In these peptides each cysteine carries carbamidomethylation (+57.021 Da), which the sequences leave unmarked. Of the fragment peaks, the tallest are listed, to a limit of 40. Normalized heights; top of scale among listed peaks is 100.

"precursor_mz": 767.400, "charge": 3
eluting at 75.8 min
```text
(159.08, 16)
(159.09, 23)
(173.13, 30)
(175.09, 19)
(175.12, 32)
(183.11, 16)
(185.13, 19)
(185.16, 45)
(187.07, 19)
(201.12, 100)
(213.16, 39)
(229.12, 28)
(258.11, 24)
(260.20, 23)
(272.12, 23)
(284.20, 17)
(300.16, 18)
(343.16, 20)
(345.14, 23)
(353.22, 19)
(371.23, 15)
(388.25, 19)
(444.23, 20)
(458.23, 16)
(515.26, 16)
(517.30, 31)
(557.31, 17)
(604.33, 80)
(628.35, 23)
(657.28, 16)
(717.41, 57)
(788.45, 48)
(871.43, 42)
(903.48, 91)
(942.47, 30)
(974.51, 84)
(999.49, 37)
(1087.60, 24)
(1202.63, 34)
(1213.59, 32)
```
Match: IVACIAGGEAGVDLADALSEQLK (99%)
Formula: C98H166N26O35S; Monoisotopic mass: 2299.1730 Da; Share of listed intensity explained: 89%; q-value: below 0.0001; From protein: ATP-grasp domain-containing protein (PHATRDRAFT_37283, B7G2N1); Protein positions: 659-681; Species: Phaeodactylum tricornutum
Fragment matches: 159.08 is internal GE-CO, 173.13 is internal LS-CO, 183.11 is internal LS-H2O, 185.13 is internal IA, 185.16 is a2, 187.07 is internal GE, 201.12 is internal LS, 213.16 is b2, 229.12 is internal DL, 258.11 is internal EQ, 260.20 is y2, 272.12 is internal GVD, 284.20 is b3, 300.16 is internal DLA, 343.16 is internal AGVD, 345.14 is internal SEQ, 371.23 is y3-NH3, 388.25 is y3, 444.23 is b4, 517.30 is y4, 557.31 is b5, 604.33 is y5, 628.35 is b6, 717.41 is y6, 788.45 is y7, 871.43 is b9, 903.48 is y8, 942.47 is b10, 974.51 is y9, 999.49 is b11, 1087.60 is y10, 1202.63 is y11, 1213.59 is b13

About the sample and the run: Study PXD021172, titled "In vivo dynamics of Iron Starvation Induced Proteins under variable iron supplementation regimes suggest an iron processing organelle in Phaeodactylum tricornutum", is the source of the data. The analysed material came from Phaeodactylum tricornutum. The sample: material: cells. Protease used: trypsin. MS/MS acquired on Q Exactive Plus.